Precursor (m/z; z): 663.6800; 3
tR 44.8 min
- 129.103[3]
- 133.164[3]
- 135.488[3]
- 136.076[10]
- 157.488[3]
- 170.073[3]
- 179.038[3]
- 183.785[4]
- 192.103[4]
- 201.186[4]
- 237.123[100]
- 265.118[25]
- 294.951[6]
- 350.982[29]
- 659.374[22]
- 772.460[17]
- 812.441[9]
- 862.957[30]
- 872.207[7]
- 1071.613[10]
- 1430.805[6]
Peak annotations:
- y6, 659.374
- y7, 772.460
- y10, 1071.613
- y15^2, 812.441
- y16^2, 862.957
- b2, 265.118
- y1-18, 129.103
- a2, 237.123
- imm(Y), 136.076
First choice: TYTSQSIHQ[Deamidated]AVIAEQLAK
ID confidence: likely
Other candidates: TYTSQ[Deamidated]SIHQAVIAEQLAK (unlikely)
These differ only in where the modification sits.

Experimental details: Species: Homo sapiens. Enzyme: trypsin. Fragmentation mode: HCD.